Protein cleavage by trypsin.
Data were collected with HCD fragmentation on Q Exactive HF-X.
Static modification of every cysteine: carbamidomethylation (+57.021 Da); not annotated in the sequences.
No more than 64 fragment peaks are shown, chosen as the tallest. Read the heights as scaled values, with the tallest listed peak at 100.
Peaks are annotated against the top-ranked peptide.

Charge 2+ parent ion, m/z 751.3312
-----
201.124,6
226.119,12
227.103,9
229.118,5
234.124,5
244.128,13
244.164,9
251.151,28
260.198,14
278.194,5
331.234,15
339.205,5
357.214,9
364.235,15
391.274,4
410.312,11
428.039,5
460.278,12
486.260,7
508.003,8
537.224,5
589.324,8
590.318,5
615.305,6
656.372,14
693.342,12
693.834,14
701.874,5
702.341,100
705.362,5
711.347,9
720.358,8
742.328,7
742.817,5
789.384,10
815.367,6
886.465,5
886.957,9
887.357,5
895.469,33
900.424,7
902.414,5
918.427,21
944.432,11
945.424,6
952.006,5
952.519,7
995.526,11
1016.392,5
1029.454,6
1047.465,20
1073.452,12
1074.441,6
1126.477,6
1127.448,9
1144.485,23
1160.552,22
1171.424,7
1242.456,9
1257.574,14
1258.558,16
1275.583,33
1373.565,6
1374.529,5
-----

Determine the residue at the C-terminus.
Lysine [K].

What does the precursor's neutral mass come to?
Taking the proton mass 1.00728 off the m/z and then multiplying by 2 gives 1500.648 Da.

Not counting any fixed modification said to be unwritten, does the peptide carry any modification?
Yes. What should be reported: phosphorylation on S6.

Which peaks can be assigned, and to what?
702.341 [prec-H3PO4++] | 1275.583 [y11-H3PO4+] | 1144.485 [b10-H3PO4+] | 1160.552 [y10-H3PO4+] | 918.427 [y8-H3PO4+] | 1047.465 [y9-H3PO4+] | 331.234 [y3+] | 1257.574 [b11-H3PO4+] | 260.198 [y2+] | 244.128 [b2+] | 226.119 [b2-H2O+] | 1073.452 [b9-H3PO4+] | 460.278 [y4+] | 789.384 [y7-H3PO4+] | 357.214 [b3+] | 1242.456 [b10+] | 227.103 [b2-NH3+] | 1127.448 [y9-H2O+] | 720.358 [y6+] | 589.324 [y5+] | 486.260 [b4+] | 742.328 [prec-H2O++] | 1171.424 [b9+] | 201.124 [int DL-CO] | 615.305 [b5+] | 815.367 [b7-H3PO4+] | 1373.565 [y11+] | 742.817 [prec-NH3++] | 229.118 [int DL] | 339.205 [b3-H2O+] | 537.224 [b9-H3PO4++] | 1016.392 [y8+] | 887.357 [y7+]

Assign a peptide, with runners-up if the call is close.
KDLEES[Phospho]MEEALK (confidence 0.99)

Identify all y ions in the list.
y2, y3, y4, y5, y6, y7, y8 and y11.